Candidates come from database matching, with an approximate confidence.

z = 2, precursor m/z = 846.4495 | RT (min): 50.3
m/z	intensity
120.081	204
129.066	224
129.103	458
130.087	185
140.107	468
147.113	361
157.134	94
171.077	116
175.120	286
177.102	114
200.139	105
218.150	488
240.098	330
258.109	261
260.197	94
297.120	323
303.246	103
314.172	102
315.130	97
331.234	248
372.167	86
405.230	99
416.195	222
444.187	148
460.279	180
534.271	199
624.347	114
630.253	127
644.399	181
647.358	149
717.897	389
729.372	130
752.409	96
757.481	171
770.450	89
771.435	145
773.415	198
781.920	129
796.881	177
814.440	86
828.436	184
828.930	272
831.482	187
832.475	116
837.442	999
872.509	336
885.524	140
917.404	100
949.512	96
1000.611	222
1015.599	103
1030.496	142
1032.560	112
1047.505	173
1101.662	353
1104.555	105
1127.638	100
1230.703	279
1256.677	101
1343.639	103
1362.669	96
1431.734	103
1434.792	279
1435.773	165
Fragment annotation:
* 147.113 = y1
* 218.150 = y2
* 331.234 = y3
* 460.279 = y4
* 644.399 = y5
* 757.481 = y6
* 872.509 = y7
* 1000.611 = y8
* 1101.662 = y9
* 1230.703 = y10
* 1434.792 = y12
* 717.897 = y12++
* 781.920 = y13++
* 258.109 = b2
* 315.130 = b3
* 129.103 = y1-H2O
* 130.087 = y1-NH3
* 200.139 = y2-H2O
* 773.415 = y13-NH3++
* 240.098 = b2-H2O
* 297.120 = b3-H2O
* 444.187 = b4-H2O
* 917.404 = b8-H2O
* 1030.496 = b9-H2O
* 1343.639 = b11-H2O
* 729.372 = b12-NH3++
* 837.442 = prec-H2O++
* 314.172 = internal-K(+56.03)E
* 120.081 = F immonium
Best hit: EQGFETKDIK(+56.03)EIAK
Reliability: strong, 90%
Alternatives: none
Chemical formula: C75H122N18O26
Calculated monoisotopic mass: 1690.8778 Da
Backbone bonds with an ion: 13 of 13
From protein: Adenosine kinase (ADK, P55263)
Location: 250-263
Measured neutral mass: 1690.884 Da

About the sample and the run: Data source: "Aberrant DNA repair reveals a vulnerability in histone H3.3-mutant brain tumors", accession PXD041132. The sample under study is from Homo sapiens. The study asks how pediatric glioma histone H3.3 mutations (K27M, G34R, G34V) affect histone modifications alongside aberrant DNA repair. U2OS cells expressing SNAP-tagged wild-type or mutant H3.3 were extracted, and histone bands were profiled for post-translational modifications by label-free LC-MS/MS, with solvent blanks included. Sample details: strain: U2OS; material: cells (histone gel bands from total extract). Protease for the digest: trypsin. Measured on Q Exactive HF (HCD).